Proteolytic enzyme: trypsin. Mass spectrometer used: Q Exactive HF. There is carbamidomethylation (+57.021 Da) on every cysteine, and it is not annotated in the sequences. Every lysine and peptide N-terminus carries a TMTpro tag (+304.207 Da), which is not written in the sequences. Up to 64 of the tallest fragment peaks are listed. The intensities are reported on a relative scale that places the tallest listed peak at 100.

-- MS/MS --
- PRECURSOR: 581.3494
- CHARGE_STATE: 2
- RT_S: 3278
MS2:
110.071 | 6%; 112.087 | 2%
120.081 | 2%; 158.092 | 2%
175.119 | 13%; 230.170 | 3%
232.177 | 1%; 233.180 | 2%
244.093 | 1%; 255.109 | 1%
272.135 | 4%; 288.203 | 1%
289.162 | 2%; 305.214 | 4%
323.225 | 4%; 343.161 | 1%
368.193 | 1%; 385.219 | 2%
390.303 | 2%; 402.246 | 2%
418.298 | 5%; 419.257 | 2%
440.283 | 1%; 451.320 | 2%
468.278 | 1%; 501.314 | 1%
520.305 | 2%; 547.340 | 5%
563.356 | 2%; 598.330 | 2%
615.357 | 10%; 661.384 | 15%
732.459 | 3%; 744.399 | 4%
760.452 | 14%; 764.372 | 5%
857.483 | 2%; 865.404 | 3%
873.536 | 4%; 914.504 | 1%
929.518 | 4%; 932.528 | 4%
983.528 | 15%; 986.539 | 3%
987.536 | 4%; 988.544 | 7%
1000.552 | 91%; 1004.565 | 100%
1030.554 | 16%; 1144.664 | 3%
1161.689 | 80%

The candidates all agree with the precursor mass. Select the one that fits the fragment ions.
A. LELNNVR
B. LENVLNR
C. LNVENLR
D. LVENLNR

B, peptide LENVLNR. b and y ion matches: 5 for A, 11 for B, 6 for C and 7 for D.

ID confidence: confident
Peaks accounted for:
175.12  y(1)+
289.16  y(2)+
402.25  y(3)+
501.31  y(4)+
615.36  y(5)+
744.40  y(6)+
418.30  b(1)+
547.34  b(2)+
661.38  b(3)+
760.45  b(4)+
873.54  b(5)+
158.09  y(1)-NH3+
272.14  y(2)-NH3+
385.22  y(3)-NH3+
598.33  y(5)-NH3+
390.30  a(1)+
732.46  a(4)+
1161.69  parent+
112.09  Imm-R-NH3
305.21  whole tag